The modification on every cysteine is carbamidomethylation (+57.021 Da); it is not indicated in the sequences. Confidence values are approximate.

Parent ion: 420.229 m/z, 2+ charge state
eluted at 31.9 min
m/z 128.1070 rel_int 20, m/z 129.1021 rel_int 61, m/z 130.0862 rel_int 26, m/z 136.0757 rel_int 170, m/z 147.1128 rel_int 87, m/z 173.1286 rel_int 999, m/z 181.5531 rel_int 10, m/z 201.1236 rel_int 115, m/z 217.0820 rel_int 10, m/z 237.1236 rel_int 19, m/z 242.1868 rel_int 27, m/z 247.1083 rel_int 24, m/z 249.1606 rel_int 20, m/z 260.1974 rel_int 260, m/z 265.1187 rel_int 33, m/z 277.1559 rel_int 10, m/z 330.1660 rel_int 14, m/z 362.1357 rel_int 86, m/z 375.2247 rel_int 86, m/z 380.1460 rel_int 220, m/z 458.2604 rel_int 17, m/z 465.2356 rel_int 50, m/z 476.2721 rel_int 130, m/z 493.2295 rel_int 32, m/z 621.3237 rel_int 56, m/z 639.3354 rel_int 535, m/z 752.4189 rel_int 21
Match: SLYTDLK
How sure: 99%
Modified residues: none
Molecular formula: C38H62N8O13
Backbone bonds with an ion: 6 of 6
Precursor neutral mass: 838.443 Da
Interpreted peaks:
mz,ion
129.1021,y1-18
130.0862,y1-17
136.0757,imm Y
147.1128,y1
173.1286,a2
201.1236,b2
217.0820,int(TD)
237.1236,int(YT-28)
242.1868,y2-18
247.1083,int(YT-18)
249.1606,int(LY-28)
260.1974,y2
265.1187,int(YT)
277.1559,int(LY)
330.1660,int(TDL)
362.1357,int(YTD-18)
375.2247,y3
380.1460,int(YTD)
458.2604,y4-18
465.2356,b4
476.2721,y4
493.2295,int(LYTD)
621.3237,y5-18
639.3354,y5
752.4189,y6

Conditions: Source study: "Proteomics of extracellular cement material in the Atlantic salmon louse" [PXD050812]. The sample derives from Lepeophtheirus salmonis. The sample: material: cement (egg string material); time: adult female; extract: SDS-PAGE gel band at 100 kDa. Proteins were digested with trypsin. For these measurements the instrument was Orbitrap Eclipse and fragmentation was done by HCD.